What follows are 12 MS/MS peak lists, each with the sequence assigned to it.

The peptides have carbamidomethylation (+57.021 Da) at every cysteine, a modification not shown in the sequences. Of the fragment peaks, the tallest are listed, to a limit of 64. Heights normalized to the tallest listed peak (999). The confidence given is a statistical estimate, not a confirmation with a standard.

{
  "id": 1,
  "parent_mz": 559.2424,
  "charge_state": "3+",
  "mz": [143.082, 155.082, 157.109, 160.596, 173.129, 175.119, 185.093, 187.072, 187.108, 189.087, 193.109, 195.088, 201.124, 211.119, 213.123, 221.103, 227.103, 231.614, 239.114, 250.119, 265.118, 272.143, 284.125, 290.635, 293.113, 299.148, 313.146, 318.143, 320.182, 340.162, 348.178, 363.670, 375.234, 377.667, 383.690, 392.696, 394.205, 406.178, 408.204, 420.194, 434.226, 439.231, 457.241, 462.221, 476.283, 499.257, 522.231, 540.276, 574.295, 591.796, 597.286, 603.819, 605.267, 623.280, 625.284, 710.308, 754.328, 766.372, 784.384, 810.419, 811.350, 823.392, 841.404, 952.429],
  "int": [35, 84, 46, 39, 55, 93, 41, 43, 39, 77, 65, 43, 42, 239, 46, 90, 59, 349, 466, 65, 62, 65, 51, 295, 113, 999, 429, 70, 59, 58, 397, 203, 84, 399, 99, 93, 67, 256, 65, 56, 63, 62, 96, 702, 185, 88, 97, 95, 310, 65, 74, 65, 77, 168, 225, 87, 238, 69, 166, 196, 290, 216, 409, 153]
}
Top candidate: GEPFEFTGDAYKDAE
Estimated probability: 0.90
PTMs: none
Mass error: +0.3 ppm
Taxon: Francisella tularensis
Residues the ladder does not order: G1-E2, F4-G8, D9-A10, K12-E15
Matched peaks:
| m/z | ion |
|---|---|
| 462.221 | y4 |
| 313.146 | y5^2 |
| 231.614 | y4^2 |
| 811.350 | y7 |
| 406.178 | y7^2 |
| 625.284 | y5 |
| 284.125 | b3 |
| 187.072 | b2 |

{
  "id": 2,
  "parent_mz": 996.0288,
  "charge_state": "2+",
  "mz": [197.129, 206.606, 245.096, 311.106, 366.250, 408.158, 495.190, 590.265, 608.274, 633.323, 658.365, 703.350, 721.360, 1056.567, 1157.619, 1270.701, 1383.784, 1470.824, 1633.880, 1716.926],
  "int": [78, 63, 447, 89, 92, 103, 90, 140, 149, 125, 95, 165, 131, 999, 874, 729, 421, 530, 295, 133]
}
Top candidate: IPM[Oxidation]YSIITPNVLRLESE
Estimated probability: 0.90
PTMs: oxidation on M3
Mass error: -0.7 ppm
Taxon: Mus musculus
Residues the ladder does not order: I1-M3, P9-L12, R13-E17
Matched peaks:
| m/z | ion |
|---|---|
| 1056.567 | y9 |
| 1157.619 | y10 |
| 1270.701 | y11 |
| 1470.824 | y13 |
| 245.096 | internal PM[Oxidation] |
| 1383.784 | y12 |
| 1633.880 | y14 |
| 703.350 | b6-18 |
| 608.274 | b5 |
| 590.265 | b5-18 |
| 1716.926 | y15-64 |
| 721.360 | b6 |
| 633.323 | y5 |
| 408.158 | internal PM[Oxidation]Y |
| 495.190 | internal PM[Oxidation]YS |
| 311.106 | internal M[Oxidation]Y |

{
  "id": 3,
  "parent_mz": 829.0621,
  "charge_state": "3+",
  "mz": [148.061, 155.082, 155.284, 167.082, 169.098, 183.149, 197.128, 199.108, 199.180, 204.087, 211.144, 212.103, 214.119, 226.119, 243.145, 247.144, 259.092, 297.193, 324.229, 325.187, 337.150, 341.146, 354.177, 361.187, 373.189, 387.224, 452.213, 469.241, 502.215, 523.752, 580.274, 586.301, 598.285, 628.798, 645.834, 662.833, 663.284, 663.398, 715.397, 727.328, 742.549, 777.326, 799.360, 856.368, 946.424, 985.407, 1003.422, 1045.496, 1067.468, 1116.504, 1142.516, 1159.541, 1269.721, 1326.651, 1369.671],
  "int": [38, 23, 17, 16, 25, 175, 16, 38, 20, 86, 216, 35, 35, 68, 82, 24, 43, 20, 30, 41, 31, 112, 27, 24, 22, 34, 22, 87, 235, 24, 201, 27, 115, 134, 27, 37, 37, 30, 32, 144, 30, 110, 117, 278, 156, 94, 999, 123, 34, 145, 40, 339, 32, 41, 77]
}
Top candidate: DSENKGPAFVNPLIPENKEEEE
Estimated probability: 0.90
PTMs: none
Mass error: -0.5 ppm
Taxon: Mus musculus
Residues the ladder does not order: D1-A8, P15-E16, K18-E21
Matched peaks:
| m/z | ion |
|---|---|
| 1003.422 | y8 |
| 1159.541 | b11 |
| 502.215 | y8^2 |
| 211.144 | internal PL |
| 580.274 | b11^2 |
| 183.149 | internal PL-28 |
| 946.424 | b9 |
| 1116.504 | y9 |
| 727.328 | internal PENKEE |
| 628.798 | b12^2 |
| 1045.496 | b10 |
| 799.360 | b8 |
| 598.285 | internal PENKE |
| 341.146 | internal PEN |
| 777.326 | y6 |
| 985.407 | y8-18 |
| 469.241 | internal PENK |
| 243.145 | internal NK |
| 1369.671 | b13 |
| 226.119 | internal GPA |
| 259.092 | y2-18 |
| 325.187 | internal NPL |
| 1326.651 | y11 |
| 1142.516 | b11-17 |
| 148.061 | y1 |
| 663.284 | y5 |
| 214.119 | internal VN |
| 212.103 | internal NP |
| 324.229 | internal PLI |
| 169.098 | internal PA |
| 361.187 | internal FVN |
| 247.144 | internal FV |
| 155.082 | internal GP |
| 373.189 | internal GPAF |

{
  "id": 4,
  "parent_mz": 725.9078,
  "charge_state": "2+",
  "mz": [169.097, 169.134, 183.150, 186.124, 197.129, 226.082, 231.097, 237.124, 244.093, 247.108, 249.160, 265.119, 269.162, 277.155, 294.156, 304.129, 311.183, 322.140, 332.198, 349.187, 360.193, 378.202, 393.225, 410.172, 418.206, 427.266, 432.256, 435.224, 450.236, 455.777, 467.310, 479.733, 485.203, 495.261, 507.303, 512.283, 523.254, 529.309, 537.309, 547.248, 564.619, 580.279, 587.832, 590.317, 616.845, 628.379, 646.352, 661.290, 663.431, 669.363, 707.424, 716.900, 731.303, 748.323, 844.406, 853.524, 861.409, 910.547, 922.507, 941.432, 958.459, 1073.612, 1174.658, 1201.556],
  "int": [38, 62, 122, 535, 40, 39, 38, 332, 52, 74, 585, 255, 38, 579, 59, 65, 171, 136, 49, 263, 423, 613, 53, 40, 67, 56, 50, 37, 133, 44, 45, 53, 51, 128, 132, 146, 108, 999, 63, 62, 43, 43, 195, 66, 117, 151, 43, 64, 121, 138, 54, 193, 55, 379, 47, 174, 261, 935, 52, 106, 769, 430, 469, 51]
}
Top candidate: LYTYGKPVPGRVT
Estimated probability: 0.99
PTMs: none
Mass error: +2.1 ppm
Taxon: Bos taurus
Residues the ladder does not order: K6-P7, G10-R11, V12-T13
Matched peaks:
| m/z | ion |
|---|---|
| 529.309 | y5 |
| 910.547 | y9 |
| 378.202 | b3 |
| 249.160 | a2 |
| 277.155 | b2 |
| 186.124 | internal GK |
| 1174.658 | y11 |
| 1073.612 | y10 |
| 360.193 | b3-18 |
| 237.124 | internal YT-28 |
| 349.187 | internal YGK |
| 265.119 | internal YT |
| 587.832 | y11^2 |
| 716.900 | precursor-18^2 |
| 853.524 | y8 |
| 311.183 | internal PGR |
| 628.379 | y6 |
| 512.283 | y5-17 |
| 669.363 | y12^2 |
| 322.140 | internal TYG |
| 450.236 | internal TYGK |
| 507.303 | internal PVPGR |
| 616.845 | b11^2 |
| 523.254 | b4-18 |
| 247.108 | internal YT-18 |
| 304.129 | internal TYG-18 |
| 537.309 | y10^2 |
| 169.134 | internal PV-28 |
| 427.266 | y8^2 |
| 707.424 | y7-18 |
| 922.507 | b8 |
| 485.203 | internal YTYG |
| 432.256 | y4 |
| 455.777 | y9^2 |
| 580.279 | b5-18 |
| 197.129 | internal PV |

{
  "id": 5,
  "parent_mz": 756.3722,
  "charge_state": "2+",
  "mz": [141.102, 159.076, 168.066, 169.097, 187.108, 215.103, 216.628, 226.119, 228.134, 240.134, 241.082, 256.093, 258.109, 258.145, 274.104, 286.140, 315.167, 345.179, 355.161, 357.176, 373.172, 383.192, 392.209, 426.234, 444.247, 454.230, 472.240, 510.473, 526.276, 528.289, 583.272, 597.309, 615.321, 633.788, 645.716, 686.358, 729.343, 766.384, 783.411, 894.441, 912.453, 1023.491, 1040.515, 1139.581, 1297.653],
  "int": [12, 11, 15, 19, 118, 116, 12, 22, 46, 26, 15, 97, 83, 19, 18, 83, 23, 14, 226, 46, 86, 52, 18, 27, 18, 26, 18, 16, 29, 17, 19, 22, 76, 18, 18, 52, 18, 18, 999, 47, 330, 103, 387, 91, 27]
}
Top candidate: VDASVQEPASNRAPA
Estimated probability: 0.90
PTMs: none
Mass error: -5.1 ppm
Taxon: Mus musculus
Residues the ladder does not order: V1-D2, N11-R12, P14-A15
Matched peaks:
| m/z | ion |
|---|---|
| 783.411 | y8 |
| 1040.515 | y10 |
| 912.453 | y9 |
| 355.161 | b4-18 |
| 187.108 | y2 |
| 215.103 | b2 |
| 1023.491 | y10-17 |
| 256.093 | internal DAS-18 |
| 1139.581 | y11 |
| 373.172 | b4 |
| 286.140 | b3 |
| 258.109 | internal QE |
| 615.321 | y6 |
| 686.358 | y7 |
| 894.441 | y9-18 |
| 357.176 | internal VQE |
| 228.134 | internal VQ |
| 526.276 | internal PASNR |
| 1297.653 | y13 |
| 240.134 | y3-18 |
| 454.230 | b5-18 |
| 315.167 | internal SVQ |
| 597.309 | y6-18 |
| 258.145 | y3 |
| 583.272 | b6-17 |
| 169.097 | y2-18 |
| 729.343 | b7 |
| 472.240 | b5 |
| 766.384 | y8-17 |
| 274.104 | internal DAS |
| 392.209 | y8^2 |
| 444.247 | a5 |
| 528.289 | y5 |
| 345.179 | a4 |
| 159.076 | internal AS |

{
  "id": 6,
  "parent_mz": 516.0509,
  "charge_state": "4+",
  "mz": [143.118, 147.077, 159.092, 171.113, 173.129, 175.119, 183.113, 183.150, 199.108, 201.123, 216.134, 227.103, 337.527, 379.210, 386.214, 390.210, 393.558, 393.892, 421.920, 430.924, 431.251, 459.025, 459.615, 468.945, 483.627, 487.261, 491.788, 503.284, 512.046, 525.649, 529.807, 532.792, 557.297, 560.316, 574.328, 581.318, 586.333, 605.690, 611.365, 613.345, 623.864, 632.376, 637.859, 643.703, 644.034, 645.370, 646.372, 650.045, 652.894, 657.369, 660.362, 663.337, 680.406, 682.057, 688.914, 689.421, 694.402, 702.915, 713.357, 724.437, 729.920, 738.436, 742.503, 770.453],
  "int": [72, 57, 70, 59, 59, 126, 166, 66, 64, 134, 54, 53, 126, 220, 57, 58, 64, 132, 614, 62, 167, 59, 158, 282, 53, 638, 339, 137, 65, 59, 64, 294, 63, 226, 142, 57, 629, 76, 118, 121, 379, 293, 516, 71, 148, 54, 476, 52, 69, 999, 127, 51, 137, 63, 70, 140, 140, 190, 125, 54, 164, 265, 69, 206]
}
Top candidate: [Gln->pyro-Glu]-QVARYRPRAPIIAVTRNP
Estimated probability: 0.99
PTMs: cyclisation to pyroglutamate on the N-terminus
Mass error: -0.5 ppm
Taxon: Mus musculus
Residues the ladder does not order: Q1-R6, P7-R8, A9-P10, N17-P18
Matched peaks:
| m/z | ion |
|---|---|
| 657.369 | y6 |
| 487.261 | y4 |
| 586.333 | y5 |
| 637.859 | b11-17^2 |
| 646.372 | b11^2 |
| 532.792 | b9-17^2 |
| 468.945 | b12^3 |
| 738.436 | b13^2 |
| 379.210 | b6^2 |
| 770.453 | y7 |
| 702.915 | b12^2 |
| 431.251 | b11^3 |
| 183.113 | a2 |
| 729.920 | b13-17^2 |
| 694.402 | b12-17^2 |
| 201.123 | internal VT |
| 337.527 | b8^3 |
| 611.365 | b16^3 |
| 143.118 | internal VA-28 |
| 652.894 | y12^2 |
| 393.558 | b10^3 |
| 173.129 | internal VT-28 |
| 525.649 | b14^3 |
| 171.113 | internal VA |
| 386.214 | y3 |
| 581.318 | b10-17^2 |

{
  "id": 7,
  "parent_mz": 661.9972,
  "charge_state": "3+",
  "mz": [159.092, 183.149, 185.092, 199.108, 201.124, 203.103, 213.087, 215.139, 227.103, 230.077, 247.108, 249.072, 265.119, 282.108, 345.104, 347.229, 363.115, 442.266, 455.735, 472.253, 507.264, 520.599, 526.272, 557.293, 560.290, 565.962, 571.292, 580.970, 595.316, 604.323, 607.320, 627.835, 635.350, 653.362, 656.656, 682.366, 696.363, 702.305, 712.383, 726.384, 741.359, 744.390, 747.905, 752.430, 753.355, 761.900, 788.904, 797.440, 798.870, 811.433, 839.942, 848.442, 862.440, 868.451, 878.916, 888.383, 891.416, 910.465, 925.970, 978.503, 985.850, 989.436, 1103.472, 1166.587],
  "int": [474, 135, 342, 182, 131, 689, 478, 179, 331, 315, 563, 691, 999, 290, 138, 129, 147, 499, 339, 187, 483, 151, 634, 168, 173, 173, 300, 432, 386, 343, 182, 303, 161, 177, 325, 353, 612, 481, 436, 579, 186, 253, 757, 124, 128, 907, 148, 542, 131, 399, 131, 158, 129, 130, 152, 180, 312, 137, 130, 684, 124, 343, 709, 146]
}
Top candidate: RQPAWRDPLSPFAVGGDD
Estimated probability: 0.90
PTMs: none
Mass error: +5.0 ppm
Taxon: Mus musculus
Residues the ladder does not order: R1-D7, P8-S10, P11-F12
Matched peaks:
| m/z | ion |
|---|---|
| 761.900 | b13^2 |
| 249.072 | y2 |
| 726.384 | b12^2 |
| 159.092 | immonium W |
| 811.433 | b14^2 |
| 595.316 | b10-18^2 |
| 604.323 | b10^2 |
| 455.735 | b7^2 |
| 230.077 | internal GGD |
| 472.253 | internal PFAVG |
| 363.115 | y4 |
| 345.104 | y4-18 |
| 910.465 | b7 |
| 839.942 | b15^2 |
| 868.451 | b16^2 |
| 925.970 | b17^2 |

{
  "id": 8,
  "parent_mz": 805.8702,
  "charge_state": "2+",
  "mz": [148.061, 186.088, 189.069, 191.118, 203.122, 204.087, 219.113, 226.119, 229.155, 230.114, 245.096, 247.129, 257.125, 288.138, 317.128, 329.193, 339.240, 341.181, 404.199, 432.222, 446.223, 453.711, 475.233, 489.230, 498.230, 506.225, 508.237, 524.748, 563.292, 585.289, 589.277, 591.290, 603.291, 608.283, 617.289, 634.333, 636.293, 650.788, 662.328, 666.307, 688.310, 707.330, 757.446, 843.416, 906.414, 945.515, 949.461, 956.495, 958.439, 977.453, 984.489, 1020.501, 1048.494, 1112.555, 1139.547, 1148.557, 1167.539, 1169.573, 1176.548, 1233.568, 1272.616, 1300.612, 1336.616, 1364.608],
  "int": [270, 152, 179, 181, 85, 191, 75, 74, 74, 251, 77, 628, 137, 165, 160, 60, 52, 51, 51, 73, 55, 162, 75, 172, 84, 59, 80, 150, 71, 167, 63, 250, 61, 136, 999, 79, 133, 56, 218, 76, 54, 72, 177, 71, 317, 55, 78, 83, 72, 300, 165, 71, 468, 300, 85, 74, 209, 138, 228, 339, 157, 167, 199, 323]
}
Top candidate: AFDTRAPM[Oxidation]AAQGMVE
Estimated probability: 0.98
PTMs: oxidation on M8
Mass error: +1.9 ppm
Taxon: Mus musculus
Residues the ladder does not order: A1-F2, D3-R5, P7-M8
Matched peaks:
| m/z | ion |
|---|---|
| 617.289 | b12^2 |
| 247.129 | y2 |
| 1048.494 | b10 |
| 1233.568 | b12 |
| 1364.608 | b13 |
| 906.414 | b8 |
| 977.453 | b9 |
| 1112.555 | y11-64 |
| 148.061 | y1 |
| 591.290 | b5 |
| 1176.548 | b11 |
| 662.328 | b6 |
| 1336.616 | a13 |
| 191.118 | a2 |
| 189.069 | internal GM |
| 489.230 | b9^2 |
| 1300.612 | b13-64 |
| 984.489 | b10-64 |
| 288.138 | internal GMV |
| 453.711 | b8^2 |
| 317.128 | internal QGM |
| 186.088 | internal QG |
| 524.748 | b10^2 |
| 1169.573 | b12-64 |
| 257.125 | internal AQG |
| 608.283 | b12-18^2 |
| 634.333 | a6 |
| 949.461 | a9 |
| 245.096 | internal PM[Oxidation] |
| 219.113 | b2 |
| 1148.557 | a11 |
| 563.292 | a5 |
| 1020.501 | a10 |
| 329.193 | internal TRA |

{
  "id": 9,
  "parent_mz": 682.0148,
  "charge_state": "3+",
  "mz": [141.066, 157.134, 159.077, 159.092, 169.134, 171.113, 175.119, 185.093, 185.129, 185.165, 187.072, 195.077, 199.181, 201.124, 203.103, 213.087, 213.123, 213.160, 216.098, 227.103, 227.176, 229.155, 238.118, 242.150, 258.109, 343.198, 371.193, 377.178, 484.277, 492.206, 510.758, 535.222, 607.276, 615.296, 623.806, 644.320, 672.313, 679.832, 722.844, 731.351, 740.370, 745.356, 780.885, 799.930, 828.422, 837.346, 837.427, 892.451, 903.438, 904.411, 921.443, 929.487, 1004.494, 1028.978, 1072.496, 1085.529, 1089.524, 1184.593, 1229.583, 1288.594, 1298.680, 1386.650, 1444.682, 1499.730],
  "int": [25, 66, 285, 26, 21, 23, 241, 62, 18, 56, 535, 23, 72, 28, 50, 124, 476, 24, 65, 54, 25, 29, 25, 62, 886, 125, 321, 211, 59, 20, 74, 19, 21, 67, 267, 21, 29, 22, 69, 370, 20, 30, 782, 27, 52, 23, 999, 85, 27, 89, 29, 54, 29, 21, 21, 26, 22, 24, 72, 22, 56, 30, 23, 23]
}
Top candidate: DAAIIVTNPEVSSVRDSDR
Estimated probability: 0.99
PTMs: none
Mass error: -0.3 ppm
Taxon: Francisella tularensis
Residues the ladder does not order: D1-A2, T7-N8, P9-E10, S12-R15, S17-D18
Matched peaks:
| m/z | ion |
|---|---|
| 837.427 | y15^2 |
| 258.109 | b3 |
| 780.885 | y14^2 |
| 187.072 | b2 |
| 731.351 | y13^2 |
| 371.193 | b4 |
| 159.077 | a2 |
| 623.806 | y11^2 |
| 175.119 | y1 |
| 377.178 | y3 |
| 343.198 | a4 |
| 904.411 | y8-17 |
| 510.758 | y9^2 |
| 199.181 | internal II-28 |
| 1229.583 | y11-17 |
| 722.844 | y13-17^2 |
| 615.296 | y11-17^2 |
| 157.134 | internal AI-28 |
| 216.098 | internal TN |
| 484.277 | b5 |
| 185.165 | internal IV-28 |
| 227.103 | internal PE |
| 929.487 | y17^2 |
| 828.422 | y15-18^2 |
| 921.443 | y8 |
| 672.313 | y12-17^2 |
| 201.124 | internal VT |
| 227.176 | internal II |
| 213.160 | internal IV |
| 492.206 | y4 |
| 185.129 | internal AI |

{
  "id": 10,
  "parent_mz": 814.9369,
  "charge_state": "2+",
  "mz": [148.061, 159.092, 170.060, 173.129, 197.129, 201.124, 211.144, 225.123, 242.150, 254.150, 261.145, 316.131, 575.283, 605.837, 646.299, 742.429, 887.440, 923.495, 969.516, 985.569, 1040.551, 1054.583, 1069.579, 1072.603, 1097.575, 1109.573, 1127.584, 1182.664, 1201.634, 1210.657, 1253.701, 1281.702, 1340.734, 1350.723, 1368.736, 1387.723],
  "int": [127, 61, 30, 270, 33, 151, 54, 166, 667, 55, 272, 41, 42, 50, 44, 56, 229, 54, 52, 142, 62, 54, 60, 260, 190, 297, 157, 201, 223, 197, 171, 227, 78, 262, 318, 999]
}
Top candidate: IQWESSRPLLASIE
Estimated probability: 0.99
PTMs: none
Mass error: +1.4 ppm
Taxon: Mus musculus
Residues the ladder does not order: I1-Q2, S6-R7, P8-L9
Matched peaks:
| m/z | ion |
|---|---|
| 1387.723 | y12 |
| 242.150 | b2 |
| 1368.736 | b12 |
| 261.145 | y2 |
| 173.129 | internal SI-28 |
| 1350.723 | b12-18 |
| 1072.603 | y10 |
| 887.440 | b7 |
| 1281.702 | b11 |
| 1201.634 | y11 |
| 1182.664 | a10 |
| 1210.657 | b10 |
| 1097.575 | b9 |
| 1253.701 | a11 |
| 225.123 | b2-17 |
| 201.124 | internal SI |
| 985.569 | y9 |
| 148.061 | y1 |
| 1340.734 | a12 |
| 159.092 | immonium W |
| 1069.579 | a9 |
| 742.429 | y7 |
| 211.144 | internal PL |
| 1054.583 | y10-18 |
| 605.837 | b10^2 |
| 316.131 | internal WE |

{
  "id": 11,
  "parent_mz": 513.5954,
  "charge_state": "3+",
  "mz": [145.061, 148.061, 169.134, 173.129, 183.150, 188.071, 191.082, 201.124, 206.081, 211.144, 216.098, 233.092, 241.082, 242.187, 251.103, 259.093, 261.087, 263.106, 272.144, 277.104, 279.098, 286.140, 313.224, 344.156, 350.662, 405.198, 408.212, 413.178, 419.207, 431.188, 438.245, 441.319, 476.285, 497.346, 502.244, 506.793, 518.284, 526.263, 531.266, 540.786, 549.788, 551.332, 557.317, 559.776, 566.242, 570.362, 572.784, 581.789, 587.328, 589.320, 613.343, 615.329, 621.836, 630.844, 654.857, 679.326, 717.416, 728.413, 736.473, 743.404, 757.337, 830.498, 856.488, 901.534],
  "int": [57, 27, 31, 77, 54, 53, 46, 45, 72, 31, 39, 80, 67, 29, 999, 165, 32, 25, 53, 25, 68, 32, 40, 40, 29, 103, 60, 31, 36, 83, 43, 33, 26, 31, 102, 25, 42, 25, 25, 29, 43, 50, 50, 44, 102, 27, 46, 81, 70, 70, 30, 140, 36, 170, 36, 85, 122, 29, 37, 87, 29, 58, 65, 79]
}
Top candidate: DYSGSQAIKALKEE
Estimated probability: 0.99
PTMs: none
Mass error: +1.3 ppm
Taxon: Mus musculus
Residues the ladder does not order: D1-Y2, G4-Q6
Matched peaks:
| m/z | ion |
|---|---|
| 251.103 | a2 |
| 630.844 | y12^2 |
| 259.093 | y2-18 |
| 717.416 | y6 |
| 405.198 | y3 |
| 502.244 | b10-18^2 |
| 901.534 | y8 |
| 587.328 | y11^2 |
| 589.320 | y5 |
| 279.098 | b2 |
| 830.498 | y7 |
| 145.061 | internal SG |
| 518.284 | y4 |
| 313.224 | internal AIK |
| 344.156 | internal GSQA |
| 216.098 | internal SQ |
| 621.836 | y12-18^2 |
| 441.319 | internal KALK |
| 261.087 | b2-18 |
| 242.187 | internal IK |
| 148.061 | y1 |
| 506.793 | y9-17^2 |
| 277.104 | y2 |

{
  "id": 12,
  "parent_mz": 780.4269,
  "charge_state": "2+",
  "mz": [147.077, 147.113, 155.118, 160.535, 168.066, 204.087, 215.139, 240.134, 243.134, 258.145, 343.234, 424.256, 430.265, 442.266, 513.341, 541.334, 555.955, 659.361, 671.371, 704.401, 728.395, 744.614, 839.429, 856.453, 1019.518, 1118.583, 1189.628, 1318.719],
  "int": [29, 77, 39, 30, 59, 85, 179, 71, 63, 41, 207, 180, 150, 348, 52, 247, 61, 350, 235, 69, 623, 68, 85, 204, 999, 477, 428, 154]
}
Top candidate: LEKAVYQGPGSSPVK
Estimated probability: 0.99
PTMs: none
Mass error: +2.4 ppm
Taxon: Mus musculus
Residues the ladder does not order: L1-E2, P9-S11, P13-V14
Matched peaks:
| m/z | ion |
|---|---|
| 1019.518 | y10 |
| 728.395 | y8 |
| 1118.583 | y11 |
| 1189.628 | y12 |
| 659.361 | y13^2 |
| 442.266 | b4 |
| 541.334 | b5 |
| 671.371 | y7 |
| 343.234 | y3 |
| 856.453 | y9 |
| 424.256 | b4-18 |
| 215.139 | a2 |
| 430.265 | y4 |
| 839.429 | y9-17 |
| 147.113 | y1 |
| 240.134 | internal EK-18 |
| 704.401 | b6 |
| 243.134 | b2 |
| 513.341 | a5 |
| 258.145 | internal EK |

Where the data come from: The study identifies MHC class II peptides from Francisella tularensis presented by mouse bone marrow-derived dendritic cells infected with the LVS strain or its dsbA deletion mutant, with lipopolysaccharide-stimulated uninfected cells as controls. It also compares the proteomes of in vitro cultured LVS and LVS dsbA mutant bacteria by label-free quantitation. The peptides were not produced by a protease digestion step. Instrument | Q Exactive.